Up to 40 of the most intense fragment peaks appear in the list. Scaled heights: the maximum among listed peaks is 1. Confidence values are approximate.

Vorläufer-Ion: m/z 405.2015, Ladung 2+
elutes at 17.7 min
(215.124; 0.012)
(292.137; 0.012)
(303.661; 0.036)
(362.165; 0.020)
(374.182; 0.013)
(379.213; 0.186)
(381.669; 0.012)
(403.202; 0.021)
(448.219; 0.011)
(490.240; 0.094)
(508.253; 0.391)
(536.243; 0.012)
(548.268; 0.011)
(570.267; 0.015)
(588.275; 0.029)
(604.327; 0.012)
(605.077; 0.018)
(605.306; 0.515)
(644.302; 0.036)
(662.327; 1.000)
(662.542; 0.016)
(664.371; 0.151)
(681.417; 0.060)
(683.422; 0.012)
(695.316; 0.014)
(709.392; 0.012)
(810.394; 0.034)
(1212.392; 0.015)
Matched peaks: 379.213 [y3 +FGR] | 508.253 [y4 +E] | 605.306 [y5 +P] | 662.327 [y6 +G] | 490.240 [y4-18] | 588.275 [y5-17]
Candidates, best first:
#1 FGPEFGR [firm]
Modifications: none; Elemental formula: C38H52N10O10; Calculated mass: 808.3868 Da; Error: +2.0 ppm; Explained intensity: 80%; Bond coverage: 4 of 6

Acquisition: Sample source (organism): Phytophthora nicotianae. Recorded for this sample: material: zoospore flagella membrane fraction; time: zoospore stage; medium: V8 liquid medium, then 2% water agar for 7 days, zoospores released in water; extract: membrane-enriched (Mem-PER), SDS-PAGE gel band in-gel tryptic digest. The protease used was trypsin. Instrument = timsTOF Pro.